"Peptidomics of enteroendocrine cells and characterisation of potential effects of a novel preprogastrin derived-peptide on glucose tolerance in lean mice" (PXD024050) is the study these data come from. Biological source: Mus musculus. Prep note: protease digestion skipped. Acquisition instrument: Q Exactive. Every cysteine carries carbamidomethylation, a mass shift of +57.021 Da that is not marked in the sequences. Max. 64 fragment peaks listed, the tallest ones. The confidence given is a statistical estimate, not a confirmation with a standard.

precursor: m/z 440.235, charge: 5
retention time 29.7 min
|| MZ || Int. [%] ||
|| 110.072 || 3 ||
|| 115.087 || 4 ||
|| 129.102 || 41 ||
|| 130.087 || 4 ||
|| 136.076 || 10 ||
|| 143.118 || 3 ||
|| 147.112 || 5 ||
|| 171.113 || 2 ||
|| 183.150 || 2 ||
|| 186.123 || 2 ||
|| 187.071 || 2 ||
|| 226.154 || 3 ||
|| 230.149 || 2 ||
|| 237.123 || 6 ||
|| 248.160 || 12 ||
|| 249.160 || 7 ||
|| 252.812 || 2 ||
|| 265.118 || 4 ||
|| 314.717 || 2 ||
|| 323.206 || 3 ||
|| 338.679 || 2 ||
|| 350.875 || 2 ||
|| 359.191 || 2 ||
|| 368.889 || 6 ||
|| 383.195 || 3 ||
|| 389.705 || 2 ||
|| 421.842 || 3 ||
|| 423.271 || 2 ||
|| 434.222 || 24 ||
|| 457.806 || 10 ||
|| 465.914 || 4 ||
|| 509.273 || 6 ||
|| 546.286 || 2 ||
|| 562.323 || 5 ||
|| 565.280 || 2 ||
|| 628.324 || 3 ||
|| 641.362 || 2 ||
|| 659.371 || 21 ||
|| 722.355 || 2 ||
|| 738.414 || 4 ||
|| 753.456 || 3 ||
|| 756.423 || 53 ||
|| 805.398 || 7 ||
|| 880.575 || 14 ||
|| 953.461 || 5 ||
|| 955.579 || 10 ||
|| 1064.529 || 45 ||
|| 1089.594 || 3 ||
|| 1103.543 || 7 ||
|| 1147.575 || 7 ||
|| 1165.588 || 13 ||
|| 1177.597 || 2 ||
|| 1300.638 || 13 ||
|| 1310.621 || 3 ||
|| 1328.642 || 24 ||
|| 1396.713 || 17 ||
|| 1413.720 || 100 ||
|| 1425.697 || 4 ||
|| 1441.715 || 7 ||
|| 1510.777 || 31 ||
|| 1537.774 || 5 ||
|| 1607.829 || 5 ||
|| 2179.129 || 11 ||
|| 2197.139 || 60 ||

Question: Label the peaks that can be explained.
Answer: 147.11: y1+, 248.16: y2+, 434.22: y4+, 562.32: y5+, 659.37: y6+, 756.42: y7+, 252.81: y7+++, 338.68: b5++, 805.40: b6+, 1064.53: b8+, 1165.59: b9+, 1328.64: b10+, 1441.72: b11+, 129.10: y1-H2O+, 130.09: y1-NH3+, 230.15: y2-H2O+, 359.19: y3-H2O+, 641.36: y6-H2O+, 738.41: y7-H2O+, 1147.58: b9-H2O+, 1310.62: b10-H2O+, 1300.64: a10+, 1413.72: a11+, 2197.14: p+, 323.21: int PPK, 509.27: int PPKGE, 136.08: Y immonium

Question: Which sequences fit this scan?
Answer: ARYEREMKTYIPPKGETK, high, 99%

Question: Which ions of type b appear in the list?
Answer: b5, b6, b8, b9, b10 and b11.

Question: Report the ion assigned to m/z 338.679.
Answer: Ion: b5++. m/z: 338.679. Corresponds to the first 5 residues (ARYER), charge 2+.

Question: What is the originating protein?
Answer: High mobility group protein B1 (Hmgb1, P63158), residues 69 to 86.

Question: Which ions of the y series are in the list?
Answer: y1, y2, y4, y5, y6 and y7.